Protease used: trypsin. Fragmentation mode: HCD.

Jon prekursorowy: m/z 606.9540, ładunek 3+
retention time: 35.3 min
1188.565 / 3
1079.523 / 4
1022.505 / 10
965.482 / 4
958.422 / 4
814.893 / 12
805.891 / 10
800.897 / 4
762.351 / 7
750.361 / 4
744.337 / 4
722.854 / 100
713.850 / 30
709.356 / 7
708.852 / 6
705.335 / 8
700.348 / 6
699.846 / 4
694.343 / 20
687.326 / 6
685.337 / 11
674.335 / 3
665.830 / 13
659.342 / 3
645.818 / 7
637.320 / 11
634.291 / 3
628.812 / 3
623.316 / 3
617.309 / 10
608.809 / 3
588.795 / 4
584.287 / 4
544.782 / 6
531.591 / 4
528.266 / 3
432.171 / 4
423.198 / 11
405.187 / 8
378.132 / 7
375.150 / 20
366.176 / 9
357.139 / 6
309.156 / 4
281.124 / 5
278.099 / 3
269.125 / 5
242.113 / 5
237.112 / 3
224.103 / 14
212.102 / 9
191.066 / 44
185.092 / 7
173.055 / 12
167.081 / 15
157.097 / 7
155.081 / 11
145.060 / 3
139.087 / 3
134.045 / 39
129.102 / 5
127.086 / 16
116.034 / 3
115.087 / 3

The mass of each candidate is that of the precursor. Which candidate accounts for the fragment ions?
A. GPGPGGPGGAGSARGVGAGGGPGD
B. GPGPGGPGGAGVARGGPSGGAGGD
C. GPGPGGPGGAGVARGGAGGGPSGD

Candidate C.

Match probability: 99%
Peak assignments: 134.045 = y1 +D | 191.066 = y2 +G | 278.099 = y3 +S | 375.150 = y4 +P | 432.171 = y5 +G | 958.422 = y12 | 155.081 = b2 +GP | 212.102 = b3 +G | 309.156 = b4 +P | 366.176 = b5 +G | 423.198 = b6 +G | 634.291 = b9 +PGG | 705.335 = b10 +A | 762.351 = b11 +G | 544.782 = b14^2 +VAR | 637.320 = b17^2 +GGA | 665.830 = b18^2 +G | 694.343 = b19^2 +G | 722.854 = b20^2 +G | 814.893 = b22^2 +PS | 116.034 = y1-18 | 173.055 = y2-18 | 357.139 = y4-18 | 405.187 = b6-18 | 687.326 = b10-18 | 744.337 = b11-18 | 628.812 = b17-17^2 | 685.337 = b19-18^2 | 713.850 = b20-18^2 | 805.891 = b22-18^2 | 127.086 = a2 | 129.102 = internal GV-28 | 145.060 = internal SG | 157.097 = internal GV | 167.081 = internal PS-18 | 185.092 = internal PS | 224.103 = internal GPS-18 | 242.113 = internal GPS | 269.125 = internal GPGG